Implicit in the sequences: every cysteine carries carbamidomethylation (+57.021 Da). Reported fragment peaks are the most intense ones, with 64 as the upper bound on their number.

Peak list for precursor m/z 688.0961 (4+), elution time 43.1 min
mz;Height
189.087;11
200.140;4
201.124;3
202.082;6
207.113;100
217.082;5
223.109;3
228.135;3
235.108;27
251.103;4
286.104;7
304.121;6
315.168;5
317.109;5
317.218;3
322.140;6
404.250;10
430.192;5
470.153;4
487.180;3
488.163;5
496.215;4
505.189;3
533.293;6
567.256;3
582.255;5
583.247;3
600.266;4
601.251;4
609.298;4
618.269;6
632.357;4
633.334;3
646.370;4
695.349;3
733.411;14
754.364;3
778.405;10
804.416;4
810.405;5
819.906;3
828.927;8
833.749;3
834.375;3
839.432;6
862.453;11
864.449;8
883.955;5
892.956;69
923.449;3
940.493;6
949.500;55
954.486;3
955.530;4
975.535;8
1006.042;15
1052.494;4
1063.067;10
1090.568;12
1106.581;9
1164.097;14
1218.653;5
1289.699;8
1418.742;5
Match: AYSTDSNLLGATHEAKDLESLESGIK
Estimated confidence: 0.99
Modified residues: none; Elemental formula: C117H189N31O45; Calculated mass: 2748.3454 Da; Mass error: +3.6 ppm; Matched intensity: 82%; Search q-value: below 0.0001; Precursor neutral mass: 2748.355 Da; Residues whose order the peaks leave open: A1-Y2, G24-K26
Labelled peaks: int. ST at 189.087; int. AK at 200.140; int. SL at 201.124; int. SN at 202.082; a2 at 207.113; int. TD at 217.082; int. YS-CO at 223.109; int. NL at 228.135; b2 at 235.108; int. YS at 251.103; int. SNL at 315.168; int. DSN at 317.109; y3 at 317.218; b3 at 322.140; y4 at 404.250; int. DSNL at 430.192; y5 at 533.293; y18^3+ at 633.334; y7 at 733.411; y14^2+ at 778.405; y15^2+ at 828.927; y8 at 862.453; y16^2+ at 864.449; y17-H2O^2+ at 883.955; y17^2+ at 892.956; y18-H2O^2+ at 940.493; y18^2+ at 949.500; y9 at 975.535; y19^2+ at 1006.042; b20^2+ at 1052.494; y20^2+ at 1063.067; y10 at 1090.568; y21^2+ at 1106.581; y22^2+ at 1164.097; y11 at 1218.653; y12 at 1289.699; y13 at 1418.742

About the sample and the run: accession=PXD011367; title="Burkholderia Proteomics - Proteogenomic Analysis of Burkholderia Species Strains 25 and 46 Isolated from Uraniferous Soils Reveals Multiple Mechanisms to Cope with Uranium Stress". The biological material was derived from Burkholderia sp. H5.7(2011). Conditions of this sample: strain: SRS-46; genome: SAMN08567954; material: cells; treatment: untreated (no uranium); dose: 0 µM uranium; time: 1 day; medium: 4 M medium with 0.04% yeast extract. The digestion used trypsin. Acquisition instrument: Q Exactive.